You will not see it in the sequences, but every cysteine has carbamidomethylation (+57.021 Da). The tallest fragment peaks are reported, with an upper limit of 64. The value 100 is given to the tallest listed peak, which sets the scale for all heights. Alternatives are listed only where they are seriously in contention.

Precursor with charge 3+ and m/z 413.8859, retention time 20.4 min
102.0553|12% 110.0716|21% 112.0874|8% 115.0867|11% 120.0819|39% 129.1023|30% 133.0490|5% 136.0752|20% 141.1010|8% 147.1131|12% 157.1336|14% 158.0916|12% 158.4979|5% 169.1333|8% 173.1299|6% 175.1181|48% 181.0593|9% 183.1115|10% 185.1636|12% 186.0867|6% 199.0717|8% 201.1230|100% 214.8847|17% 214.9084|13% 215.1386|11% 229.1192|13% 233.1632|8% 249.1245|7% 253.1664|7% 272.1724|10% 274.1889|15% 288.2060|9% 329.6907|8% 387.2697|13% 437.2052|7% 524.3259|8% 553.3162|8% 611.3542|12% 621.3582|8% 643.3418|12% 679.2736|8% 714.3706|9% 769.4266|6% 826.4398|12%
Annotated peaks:
- H immonium, 110.0716
- R-NH3 immonium, 112.0874
- y1-NH3+, 158.0916
- y1+, 175.1181
- internal-AN, 186.0867
- a2+, 201.1230
- b2+, 229.1192
- y2+, 288.2060
- y3+, 387.2697
- y4+, 524.3259
- y5+, 611.3542
- y7+, 769.4266
- y8+, 826.4398
Best hit: DLANGSASHVLR
Posterior probability: 0.99
Could also be: nothing close
Modified residues: none
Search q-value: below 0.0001
Measured neutral mass: 1238.636 Da

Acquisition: Taxon: Mycobacterium tuberculosis. The sample: material: cells; medium: Middlebrook 7H9 with OADC; extract: whole-cell lysate, in-gel trypsin digest. Proteolysis: trypsin. Instrument: Q Exactive.